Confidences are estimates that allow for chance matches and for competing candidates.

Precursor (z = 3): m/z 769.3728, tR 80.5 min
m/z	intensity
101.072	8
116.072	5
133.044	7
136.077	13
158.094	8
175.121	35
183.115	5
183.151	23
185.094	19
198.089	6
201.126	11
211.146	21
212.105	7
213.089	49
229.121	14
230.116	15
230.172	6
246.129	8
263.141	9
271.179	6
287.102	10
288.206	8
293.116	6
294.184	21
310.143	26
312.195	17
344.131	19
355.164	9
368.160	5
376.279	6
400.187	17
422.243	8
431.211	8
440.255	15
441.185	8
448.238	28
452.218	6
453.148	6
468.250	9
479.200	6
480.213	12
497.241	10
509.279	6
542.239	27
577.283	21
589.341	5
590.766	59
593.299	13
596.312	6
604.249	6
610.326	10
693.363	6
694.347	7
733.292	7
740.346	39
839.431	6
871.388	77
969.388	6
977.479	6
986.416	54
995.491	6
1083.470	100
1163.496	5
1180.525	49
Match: LDGNPLTQSSLPPDMYEC[Carbamidomethyl]LR
How sure: 0.99
Mods: carbamidomethylation on C18 | Molecular formula: C98H156N26O34S2 | Error: +10.7 ppm | Explained intensity: 89% | From protein: Lumican (Lum, P51885) | Neutral mass: 2305.097 Da | Order not fixed by the main ion series: L1-D2, G3-N4, T7-Q8, S9-L11
Annotated peaks: y1+ (175.121) | y2+ (288.206) | y3+ (448.238) | y4+ (577.283) | y5+ (740.346) | y6+ (871.388) | y7+ (986.416) | y8+ (1083.470) | y8++ (542.239) | y9+ (1180.525) | y9++ (590.766) | b2+ (229.121) | b4+ (400.187) | b5+ (497.241) | b6+ (610.326) | b8+ (839.431) | y1-NH3+ (158.094) | y2-NH3+ (271.179) | y3-NH3+ (431.211) | y7-NH3+ (969.388) | y9-NH3+ (1163.496) | b5-NH3+ (480.213) | b6-NH3+ (593.299) | b7-H2O+ (693.363) | b7-NH3+ (694.347) | b10-H2O+ (995.491) | a2+ (201.126) | int. PL-CO (183.151) | int. PD-CO (185.094) | int. PL (211.146) | int. NP (212.105) | int. PD (213.089) | int. TQ (230.116) | int. DGN (287.102) | int. YE (293.116) | int. PLT-H2O (294.184) | int. PPD (310.143) | int. PLT (312.195) | int. PDM (344.131) | int. PLTQ (440.255) | int. PPDM (441.185) | int. YEC[Carbamidomethyl] (453.148) | int. PPDMY (604.249) | int. PPDMYE (733.292) | Imm-Q (101.072) | Imm-C(cam) (133.044) | Imm-Y (136.077)

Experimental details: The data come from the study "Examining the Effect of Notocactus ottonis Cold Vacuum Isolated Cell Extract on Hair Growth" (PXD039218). Digestion was done with trypsin. Acquisition details: instrument Q Exactive, fragmentation HCD.